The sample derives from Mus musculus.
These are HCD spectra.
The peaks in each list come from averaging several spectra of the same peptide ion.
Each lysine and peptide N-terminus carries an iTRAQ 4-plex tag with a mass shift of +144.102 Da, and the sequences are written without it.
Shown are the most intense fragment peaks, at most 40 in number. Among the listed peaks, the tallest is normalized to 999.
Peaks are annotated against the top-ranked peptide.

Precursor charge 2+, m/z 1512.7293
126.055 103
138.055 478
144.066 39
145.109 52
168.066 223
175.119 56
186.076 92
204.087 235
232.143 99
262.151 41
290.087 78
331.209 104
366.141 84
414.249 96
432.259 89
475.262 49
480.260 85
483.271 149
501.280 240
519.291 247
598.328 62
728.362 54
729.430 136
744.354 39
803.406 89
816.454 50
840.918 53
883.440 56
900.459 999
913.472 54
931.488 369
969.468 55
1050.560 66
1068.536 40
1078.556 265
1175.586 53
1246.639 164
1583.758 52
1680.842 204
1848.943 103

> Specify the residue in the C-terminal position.
R, that is, arginine.

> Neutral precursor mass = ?
3023.444 Da, obtained as 2 × (m/z − 1.00728).

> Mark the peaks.
900.459: y8
931.488: b8
1078.556: b9
519.291: b4
501.280: b4-H2O
1680.842: y16-H3PO4
1246.639: b11
729.430: b6
331.209: b2
1848.943: y18-H3PO4
232.143: b1
414.249: b3-H2O
803.406: y7
432.259: b3
480.260: y4
1050.560: a9
598.328: b5-H2O
175.119: y1
883.440: y8-NH3
969.468: y9-H3PO4
913.472: b8-H2O
840.918: y16-H3PO4(2+)
145.109: cleaved tag
816.454: b7
262.151: y2
1068.536: y10-H3PO4

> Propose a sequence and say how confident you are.
1. SVTSPISDFPAPPPYSAVS[Phospho]PPPEAFSR (fairly high, 95%)

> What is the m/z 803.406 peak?
You are looking at y7 at m/z 803.406, which corresponds to the last 7 residues (PPEAFSR), charge 1+.